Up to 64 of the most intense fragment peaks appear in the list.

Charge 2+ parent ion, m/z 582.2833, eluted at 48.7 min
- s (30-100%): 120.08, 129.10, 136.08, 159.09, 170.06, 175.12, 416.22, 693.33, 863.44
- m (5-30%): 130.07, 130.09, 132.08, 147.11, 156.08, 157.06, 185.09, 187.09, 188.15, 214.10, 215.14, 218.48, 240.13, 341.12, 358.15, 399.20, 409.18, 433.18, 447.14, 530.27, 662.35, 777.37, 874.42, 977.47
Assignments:
y1 +R: 175.12
y4 +PSG: 416.22
y5 +N: 530.27
y6 +Y: 693.33
y8 +GL: 863.44
y9 +N: 977.47
b3 +WNG: 358.15
y4-NH3: 399.20
b3-NH3: 341.12
internal PS: 185.09
imm(Y): 136.08
imm(W): 159.09
Leading candidate: WNGLYNPSGR (0.99)
PTMs: none
Elemental formula: C52H74N16O15
Theoretical neutral mass: 1162.5520 Da
Mass error: +0.1 ppm
Matched intensity: 49%
Bonds covered: 7 of 9
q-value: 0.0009
Precursor neutral mass: 1162.552 Da
Order not fixed by the main ion series: P7-G9

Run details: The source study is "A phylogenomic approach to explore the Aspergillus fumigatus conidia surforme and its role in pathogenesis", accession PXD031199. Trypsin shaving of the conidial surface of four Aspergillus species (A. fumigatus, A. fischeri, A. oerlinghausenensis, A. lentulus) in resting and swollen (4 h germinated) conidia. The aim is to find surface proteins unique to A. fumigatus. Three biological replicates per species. The sample: material: conidial surface peptides (trypsin shaving); medium: potato dextrose agar. The proteins had been digested by trypsin. MS instrument: Q Exactive HF.